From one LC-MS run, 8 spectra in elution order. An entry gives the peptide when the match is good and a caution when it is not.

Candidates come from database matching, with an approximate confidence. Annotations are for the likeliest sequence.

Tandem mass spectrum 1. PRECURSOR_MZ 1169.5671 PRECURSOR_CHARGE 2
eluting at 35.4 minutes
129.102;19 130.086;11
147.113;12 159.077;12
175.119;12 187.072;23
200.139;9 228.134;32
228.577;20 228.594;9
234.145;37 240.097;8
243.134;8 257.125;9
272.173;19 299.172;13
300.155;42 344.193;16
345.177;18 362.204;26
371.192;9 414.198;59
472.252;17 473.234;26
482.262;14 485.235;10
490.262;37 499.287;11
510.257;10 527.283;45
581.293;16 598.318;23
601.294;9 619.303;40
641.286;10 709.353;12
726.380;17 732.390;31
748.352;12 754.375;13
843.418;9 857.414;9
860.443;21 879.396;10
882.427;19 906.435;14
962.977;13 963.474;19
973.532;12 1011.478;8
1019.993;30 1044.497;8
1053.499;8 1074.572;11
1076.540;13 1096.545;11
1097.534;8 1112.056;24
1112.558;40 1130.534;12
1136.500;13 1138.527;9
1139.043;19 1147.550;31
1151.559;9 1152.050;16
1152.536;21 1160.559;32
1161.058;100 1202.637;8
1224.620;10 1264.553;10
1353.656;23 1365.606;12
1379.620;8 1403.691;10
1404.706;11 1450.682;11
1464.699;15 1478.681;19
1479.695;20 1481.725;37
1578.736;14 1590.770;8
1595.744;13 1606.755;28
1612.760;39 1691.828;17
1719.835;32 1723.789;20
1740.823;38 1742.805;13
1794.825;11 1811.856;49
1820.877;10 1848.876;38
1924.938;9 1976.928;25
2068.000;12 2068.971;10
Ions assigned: y(1) +K 147.113, y(2) +S 234.145, y(3) +Q 362.204, y(4) +Q 490.262, y(5) +E 619.303, y(6) +L 732.390, y(7) +Q 860.443, y(8) +L 973.532, y(9) +T 1074.572, y(10) +Q 1202.637, y(11) +E(+21.98) 1353.656, y(12) +Q 1481.725, y(13) +M 1612.760, y(14) +Q 1740.823, y(15) +A 1811.856, y(15)++ 906.435, y(16) +L 1924.938, y(16)++ 962.977, y(17)++ +N 1019.993, y(18)++ +L 1076.540, y(19)++ +A 1112.056, b(2) +DA 187.072, b(3) +L 300.155, b(4) +N 414.198, b(5) +L 527.283, b(6) +A 598.318, b(7) +Q 726.380, b(8) +M 857.414, b(10) +QE(+21.98) 1136.500, b(11) +Q 1264.553, b(12) +T 1365.606, b(13) +L 1478.681, b(14) +Q 1606.755, b(15) +L 1719.835, b(16) +E 1848.876, b(17) +Q 1976.928, y(1)-H2O 129.102, y(1)-NH3 130.086, y(3)-H2O 344.193, y(3)-NH3 345.177, y(4)-H2O 472.252, y(4)-NH3 473.234, y(5)-H2O 601.294, y(7)-NH3 843.418, y(12)-NH3 1464.699, y(13)-NH3 1595.744, y(14)-NH3 1723.789, y(15)-NH3 1794.825, y(17)-NH3++ 1011.478, b(5)-NH3 510.257, b(6)-NH3 581.293, b(7)-NH3 709.353, a(2) 159.077, a(5) 499.287, a(15) 1691.828, a(16) 1820.877, precursor-H2O++ 1160.559, precursor-NH3++ 1161.058, int. LN-CO 200.139, int. LN 228.134, int. LE 243.134, int. QQ 257.125, int. ALN 299.172, int. QLE 371.192, y(16)++ isotope 963.474, y(19)++ isotope 1112.558, b(13) isotope 1479.695
Peptide: DALNLAQMQEQTLQLEQQSK + a sodium ion in place of a proton (+21.982 Da) (site open)
Confidence: 90%

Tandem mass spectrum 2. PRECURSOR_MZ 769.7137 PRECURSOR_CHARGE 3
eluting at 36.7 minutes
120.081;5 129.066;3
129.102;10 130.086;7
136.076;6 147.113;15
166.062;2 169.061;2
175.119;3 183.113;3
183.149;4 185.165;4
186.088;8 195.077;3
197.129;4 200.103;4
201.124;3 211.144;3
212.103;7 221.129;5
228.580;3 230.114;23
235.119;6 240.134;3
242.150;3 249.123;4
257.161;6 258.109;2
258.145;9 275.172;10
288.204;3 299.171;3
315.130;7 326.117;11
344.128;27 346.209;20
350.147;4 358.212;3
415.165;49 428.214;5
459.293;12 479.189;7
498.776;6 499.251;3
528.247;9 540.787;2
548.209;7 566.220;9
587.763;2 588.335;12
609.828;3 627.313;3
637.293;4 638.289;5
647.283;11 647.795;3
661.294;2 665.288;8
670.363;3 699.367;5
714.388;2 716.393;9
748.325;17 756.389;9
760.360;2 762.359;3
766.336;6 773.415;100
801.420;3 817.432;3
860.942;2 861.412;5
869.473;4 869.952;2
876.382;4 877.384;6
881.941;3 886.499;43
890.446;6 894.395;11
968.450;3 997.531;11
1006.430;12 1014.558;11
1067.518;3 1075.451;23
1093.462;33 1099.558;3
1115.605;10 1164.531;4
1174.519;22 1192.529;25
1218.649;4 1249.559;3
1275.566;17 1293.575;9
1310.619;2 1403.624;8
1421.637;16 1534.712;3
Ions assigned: y(1) +K 147.113, y(2) +Q 275.172, y(3) +A 346.209, y(4) +L 459.293, y(5) +E 588.335, y(6) +Q 716.393, y(7) +G 773.415, y(8) +L 886.499, y(9) +Q 1014.558, y(10) +T 1115.605, y(16)++ 890.446, b(3) +C(+39.99)SL 344.128, b(4) +A 415.165, b(5) +L 528.247, b(7) +PH 762.359, b(8) +D 877.384, b(9) +E 1006.430, b(10) +S 1093.462, b(11) +V 1192.529, b(12) +T 1293.575, b(13) +Q 1421.637, b(14) +L 1534.712, y(1)-H2O 129.102, y(1)-NH3 130.086, y(2)-H2O 257.161, y(2)-NH3 258.145, y(6)-NH3 699.367, y(7)-NH3 756.389, y(8)-NH3 869.473, y(9)-NH3 997.531, y(9)-H2O++ 498.776, y(16)-NH3++ 881.941, b(3)-H2O 326.117, b(10)-H2O 1075.451, b(11)-H2O 1174.519, b(11)-H2O++ 587.763, b(12)-H2O 1275.566, b(12)-H2O++ 638.289, b(13)-H2O 1403.624, a(11) 1164.531, int. SL-H2O 183.113, int. LP-CO 183.149, int. GQ 186.088, int. AQ 200.103, int. SL 201.124, int. LP 211.144, int. TQ-H2O 212.103, int. TQ 230.114, int. PH 235.119, int. QL 242.150, int. QE 258.109, int. QLG 299.171, int. GQE 315.130, int. PHD 350.147, int. LGQE 428.214, int. PHDE 479.189, int. PHDES 566.220, int. PHDESV 665.288
Peptide: C(+39.99)SLALPHDESVTQLGQELAQK
Confidence: 70%

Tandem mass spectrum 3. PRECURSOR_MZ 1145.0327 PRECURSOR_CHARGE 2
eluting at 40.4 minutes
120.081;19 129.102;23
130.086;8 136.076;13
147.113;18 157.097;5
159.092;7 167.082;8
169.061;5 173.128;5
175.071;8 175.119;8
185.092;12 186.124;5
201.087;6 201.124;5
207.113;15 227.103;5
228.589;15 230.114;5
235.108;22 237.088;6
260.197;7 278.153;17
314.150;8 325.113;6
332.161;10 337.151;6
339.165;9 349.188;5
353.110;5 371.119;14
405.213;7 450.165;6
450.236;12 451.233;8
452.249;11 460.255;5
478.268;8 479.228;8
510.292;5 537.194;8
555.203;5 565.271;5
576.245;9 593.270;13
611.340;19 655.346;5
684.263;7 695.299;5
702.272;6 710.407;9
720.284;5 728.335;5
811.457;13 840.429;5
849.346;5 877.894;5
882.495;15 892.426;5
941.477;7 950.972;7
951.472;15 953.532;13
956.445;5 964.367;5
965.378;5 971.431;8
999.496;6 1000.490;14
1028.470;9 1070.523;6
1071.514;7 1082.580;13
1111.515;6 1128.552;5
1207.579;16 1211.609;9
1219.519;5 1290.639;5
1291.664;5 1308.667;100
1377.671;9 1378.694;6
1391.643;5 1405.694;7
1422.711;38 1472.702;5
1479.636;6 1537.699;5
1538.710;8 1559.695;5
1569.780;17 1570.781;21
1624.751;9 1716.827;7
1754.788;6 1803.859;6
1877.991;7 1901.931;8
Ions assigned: y(1) +K 147.113, y(2) +L 260.197, y(4) +SY 510.292, y(5) +T 611.340, y(6) +V 710.407, y(7) +T 811.457, y(8) +A 882.495, y(9) +A 953.532, y(10) +E 1082.580, y(11) +E 1211.609, y(12) +P 1308.667, y(13) +N 1422.711, y(14) +F 1569.780, y(17)++ +PSF 950.972, b(7) 720.284, y(1)-H2O 129.102, y(1)-NH3 130.086, y(13)-NH3 1405.694, y(20)-H2O++ 1071.514, b(2)-H2O 169.061, b(4)-H2O 371.119, b(6)-H2O 555.203, b(7)-H2O 702.272, b(8)-H2O 849.346, b(9)-NH3 964.367, int. SP-CO 157.097, int. SP-H2O 167.082, int. TV-CO 173.128, int. SP 185.092, int. EA 201.087, int. TV 201.124, int. SF-CO 207.113, int. PE 227.103, int. SF 235.108, int. PSF-H2O 314.150, int. PSF 332.161, int. PSFF 479.228, int. PSFFN 593.270, imm F 120.081, imm Y 136.076, y(17)++ isotope 951.472, b(9)-NH3 isotope 965.378, y(14) isotope 1570.781
Peptide: EGN(+0.98)SPSFFNPEEAATVTSYLK
Confidence: 98%
Monoisotopic mass: 2288.0485 Da
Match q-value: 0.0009

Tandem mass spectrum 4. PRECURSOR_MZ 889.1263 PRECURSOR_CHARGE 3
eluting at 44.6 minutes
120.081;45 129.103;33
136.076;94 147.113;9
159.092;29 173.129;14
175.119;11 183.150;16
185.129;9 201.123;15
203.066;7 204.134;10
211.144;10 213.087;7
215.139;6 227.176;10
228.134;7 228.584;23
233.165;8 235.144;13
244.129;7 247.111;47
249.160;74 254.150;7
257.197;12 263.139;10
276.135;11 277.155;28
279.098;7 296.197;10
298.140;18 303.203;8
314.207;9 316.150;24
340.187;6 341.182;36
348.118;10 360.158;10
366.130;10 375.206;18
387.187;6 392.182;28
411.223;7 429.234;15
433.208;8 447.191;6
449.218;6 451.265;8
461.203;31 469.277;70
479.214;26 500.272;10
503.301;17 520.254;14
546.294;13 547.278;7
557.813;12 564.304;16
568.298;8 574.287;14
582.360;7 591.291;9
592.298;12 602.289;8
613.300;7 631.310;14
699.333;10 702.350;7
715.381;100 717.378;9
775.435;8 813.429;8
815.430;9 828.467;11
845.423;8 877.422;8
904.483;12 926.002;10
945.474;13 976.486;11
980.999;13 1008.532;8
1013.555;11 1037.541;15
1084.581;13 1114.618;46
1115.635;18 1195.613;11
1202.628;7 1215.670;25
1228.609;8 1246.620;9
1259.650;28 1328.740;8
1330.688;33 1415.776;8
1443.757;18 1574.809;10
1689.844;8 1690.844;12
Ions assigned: y(2) +PM 247.111, y(3) +K 375.206, y(4) +K 503.301, y(6) +PD 715.381, y(7) +I 828.467, y(10) +C(+57.02)TL 1202.628, y(11) +G 1259.650, y(12) +A 1330.688, y(14) +ML 1574.809, y(15) +D 1689.844, y(15)++ 845.423, y(17)++ +SL 945.474, y(18)++ +A 980.999, y(19)++ +L 1037.541, b(2) +LY 277.155, b(3) +D 392.182, b(4) +S 479.214, b(5) +I 592.298, b(4)-H2O 461.203, b(5)-H2O 574.287, a(2) 249.160, a(5) 564.304, int. SIL-H2O 296.197, int. DSI-H2O 298.140, int. SIL 314.207, int. DSI 316.150, int. PDK 341.182, int. YDS-H2O 348.118, int. LDM 360.158, int. YDS 366.130, int. ASLD 387.187, int. DSIL 429.234, int. SLDM 447.191, int. PDKK 469.277, imm Y 136.076, y(15) isotope 1690.844
Peptide: LYDSILASLDMLAGC(+57.02)TLIPDKKPM
Confidence: 99%
Monoisotopic mass: 2664.3577 Da
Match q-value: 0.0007

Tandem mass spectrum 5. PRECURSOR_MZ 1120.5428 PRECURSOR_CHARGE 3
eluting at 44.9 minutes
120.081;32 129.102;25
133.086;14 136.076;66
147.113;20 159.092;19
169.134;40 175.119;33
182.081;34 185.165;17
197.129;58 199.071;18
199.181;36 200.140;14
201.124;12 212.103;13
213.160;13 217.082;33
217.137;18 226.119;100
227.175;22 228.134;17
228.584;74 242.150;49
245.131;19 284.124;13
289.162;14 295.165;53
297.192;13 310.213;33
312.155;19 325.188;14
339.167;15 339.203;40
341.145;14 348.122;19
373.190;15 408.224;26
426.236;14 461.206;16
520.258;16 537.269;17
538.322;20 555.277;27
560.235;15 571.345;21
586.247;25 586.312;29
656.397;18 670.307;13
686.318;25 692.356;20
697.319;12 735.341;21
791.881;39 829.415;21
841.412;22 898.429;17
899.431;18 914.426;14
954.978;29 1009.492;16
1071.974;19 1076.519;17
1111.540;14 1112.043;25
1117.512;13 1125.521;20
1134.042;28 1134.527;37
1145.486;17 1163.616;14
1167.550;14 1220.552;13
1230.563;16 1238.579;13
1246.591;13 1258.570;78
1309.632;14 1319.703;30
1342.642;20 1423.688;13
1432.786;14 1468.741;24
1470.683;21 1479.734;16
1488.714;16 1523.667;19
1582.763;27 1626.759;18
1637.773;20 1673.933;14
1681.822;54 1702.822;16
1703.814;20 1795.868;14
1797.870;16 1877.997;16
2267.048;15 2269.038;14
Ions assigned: y(1) +Y 182.081, y(2) +L 295.165, b(3) +AGI 242.150, b(4) +M 373.190, b(5) +F 520.258, b(10) 1145.486, b(11) +L 1258.570, b(13)++ +PN 735.341, b(14) +L 1582.763, b(14)++ 791.881, b(15) +V 1681.822, b(15)++ 841.412, b(16) +N 1795.868, b(16)++ 898.429, b(17)++ +L 954.978, b(19)++ +NE 1076.519, b(20) +D 2267.048, b(20)++ 1134.042, b(22)++ +PQ 1246.591, b(20)-NH3++ 1125.521, int. LPN 325.188, int. PQL 339.203, int. DPQ 341.145, int. SEM 348.122, int. PQLS 426.236, int. LSEM 461.206, int. PQLSE 555.277, int. PQLSEM 686.318, imm F 120.081, imm Y 136.076
Peptide: AGIMFQMDNHLPNLVNLNEDPQLSEMLLY
Confidence: 99%
Monoisotopic mass: 3358.6036 Da
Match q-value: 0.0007

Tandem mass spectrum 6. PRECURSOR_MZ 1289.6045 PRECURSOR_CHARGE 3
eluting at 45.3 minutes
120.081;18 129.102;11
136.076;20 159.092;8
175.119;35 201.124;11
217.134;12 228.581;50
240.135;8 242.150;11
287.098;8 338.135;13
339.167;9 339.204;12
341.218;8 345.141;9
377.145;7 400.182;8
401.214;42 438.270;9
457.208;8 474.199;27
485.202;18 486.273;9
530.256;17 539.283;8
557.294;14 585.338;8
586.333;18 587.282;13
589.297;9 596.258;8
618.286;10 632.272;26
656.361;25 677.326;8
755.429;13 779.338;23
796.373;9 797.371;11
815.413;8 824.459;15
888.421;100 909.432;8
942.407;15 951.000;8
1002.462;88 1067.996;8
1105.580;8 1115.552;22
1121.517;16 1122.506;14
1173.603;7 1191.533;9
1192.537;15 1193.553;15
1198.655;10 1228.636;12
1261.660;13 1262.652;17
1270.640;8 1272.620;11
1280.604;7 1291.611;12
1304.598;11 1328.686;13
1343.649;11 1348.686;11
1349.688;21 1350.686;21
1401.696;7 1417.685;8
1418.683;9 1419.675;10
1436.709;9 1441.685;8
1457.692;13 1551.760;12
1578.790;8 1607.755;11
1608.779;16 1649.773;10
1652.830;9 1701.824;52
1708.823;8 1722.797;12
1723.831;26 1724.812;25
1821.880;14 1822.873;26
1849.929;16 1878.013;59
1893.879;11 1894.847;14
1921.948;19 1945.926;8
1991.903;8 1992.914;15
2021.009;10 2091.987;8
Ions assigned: y(1) +R 175.119, y(3) +PE 401.214, y(4) +E 530.256, y(5) +F 677.326, y(5)++ 339.167, y(7) +PN 888.421, y(8) +N 1002.462, y(9) +I 1115.552, y(10) +L 1228.636, y(11) +D 1343.649, y(12) +N 1457.692, y(14) +PF 1701.824, y(22)++ 1272.620, b(6) 796.373, b(8) +YY 1122.506, y(19)-H2O++ 1121.517, b(3)-NH3 338.135, b(4)-NH3 485.202, b(5)-NH3 632.272, b(6)-NH3 779.338, b(7)-NH3 942.407, b(9)-H2O 1191.533, b(10)-H2O 1304.598, b(11)-H2O 1417.685, b(11)-NH3 1418.683, int. GND 287.098, int. LIN 341.218, int. TNE 345.141, int. FND 377.145, int. LGND 400.182, int. LINP 438.270, int. PFND 474.199, int. PFNDL 587.282, imm F 120.081, imm Y 136.076, b(6) isotope 797.371, b(9)-H2O isotope 1192.537, b(11)-NH3 isotope 1419.675
Peptide: QPEFFFYYSLLGNDVTNEPFNDLINPNFEPER as its M+1 isotope
Confidence: 80%
Other candidates: QPEFFFYYSLLGN(+0.98)DVTNEPFNDLINPNFEPER (prob. 5%)
A deamidated peptide is hard to tell from a heavier isotope of the unmodified one.

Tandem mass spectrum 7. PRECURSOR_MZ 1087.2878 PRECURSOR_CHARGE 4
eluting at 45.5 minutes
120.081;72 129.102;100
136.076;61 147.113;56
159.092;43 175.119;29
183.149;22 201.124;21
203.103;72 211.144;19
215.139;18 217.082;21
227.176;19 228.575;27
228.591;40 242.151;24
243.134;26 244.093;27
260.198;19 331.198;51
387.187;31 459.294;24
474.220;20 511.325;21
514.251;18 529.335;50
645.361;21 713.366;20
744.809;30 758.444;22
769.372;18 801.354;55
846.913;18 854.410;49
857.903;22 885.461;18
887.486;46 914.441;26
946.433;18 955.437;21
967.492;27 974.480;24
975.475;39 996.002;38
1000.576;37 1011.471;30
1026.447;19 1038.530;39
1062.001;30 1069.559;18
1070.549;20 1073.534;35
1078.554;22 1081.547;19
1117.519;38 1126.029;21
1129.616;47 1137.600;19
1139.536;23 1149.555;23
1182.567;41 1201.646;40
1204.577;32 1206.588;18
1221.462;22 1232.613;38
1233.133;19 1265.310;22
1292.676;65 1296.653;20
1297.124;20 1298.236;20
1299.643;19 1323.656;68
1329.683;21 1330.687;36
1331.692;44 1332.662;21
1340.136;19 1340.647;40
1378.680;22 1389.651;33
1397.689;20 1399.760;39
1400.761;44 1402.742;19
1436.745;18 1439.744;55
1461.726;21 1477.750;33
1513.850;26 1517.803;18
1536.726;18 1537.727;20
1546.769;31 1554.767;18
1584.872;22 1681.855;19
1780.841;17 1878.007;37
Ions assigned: y(1) +K 147.113, y(4) +QLA 459.294, y(9) 1073.534, y(10) +M 1204.577, y(12) +GQ 1389.651, y(13) +F 1536.726, y(17)++ 1011.471, y(18)++ +T 1062.001, y(19)++ +Q 1126.029, y(20)++ +L 1182.567, y(23)++ +SEV 1340.136, y(25)+++ +EL 974.480, b(5) 529.335, b(11) 1069.559, b(14)++ +INE 713.366, b(15) +E 1554.767, y(1)-H2O 129.102, y(2)-NH3 201.124, y(16)-NH3++ 946.433, y(19)-NH3++ 1117.519, b(5)-H2O 511.325, b(15)-NH3 1537.727, b(15)-NH3++ 769.372, imm F 120.081, y(23)++ isotope 1340.647
Peptide: KLSVTPPSSN(+0.98)GINEELSEVLQTLQDEFGQMSFDHQQLAK
Confidence: 85%
Monoisotopic mass: 4345.1060 Da

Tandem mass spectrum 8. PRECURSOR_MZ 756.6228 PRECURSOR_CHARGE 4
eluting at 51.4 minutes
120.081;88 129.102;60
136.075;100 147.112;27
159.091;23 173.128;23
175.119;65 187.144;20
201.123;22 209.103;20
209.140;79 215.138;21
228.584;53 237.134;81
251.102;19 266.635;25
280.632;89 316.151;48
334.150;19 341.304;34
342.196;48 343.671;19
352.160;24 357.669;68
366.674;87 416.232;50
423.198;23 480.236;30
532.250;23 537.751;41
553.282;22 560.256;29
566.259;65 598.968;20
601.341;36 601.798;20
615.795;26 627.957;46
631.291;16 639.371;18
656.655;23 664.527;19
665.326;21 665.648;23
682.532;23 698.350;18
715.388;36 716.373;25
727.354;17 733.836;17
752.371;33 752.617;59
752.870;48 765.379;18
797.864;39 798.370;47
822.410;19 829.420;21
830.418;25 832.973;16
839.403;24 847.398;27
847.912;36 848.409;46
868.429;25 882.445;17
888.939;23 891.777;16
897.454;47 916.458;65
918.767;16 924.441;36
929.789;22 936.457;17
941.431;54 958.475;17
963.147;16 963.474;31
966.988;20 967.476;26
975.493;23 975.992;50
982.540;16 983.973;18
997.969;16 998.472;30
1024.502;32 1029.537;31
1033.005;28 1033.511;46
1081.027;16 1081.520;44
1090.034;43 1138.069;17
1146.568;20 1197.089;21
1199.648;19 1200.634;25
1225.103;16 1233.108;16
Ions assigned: -
Peptide: no peptide assigned

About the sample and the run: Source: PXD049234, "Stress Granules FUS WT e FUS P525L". Species: Homo sapiens. Conditions of this sample: material: stress granule immunoprecipitate; genotype: FUS P525L; treatment: anti-GFP pull-down (GFP-G3BP1); stress: sodium arsenite 0.5 mM. The proteins had been digested by trypsin. Acquisition details: instrument Orbitrap Exploris 480, fragmentation HCD.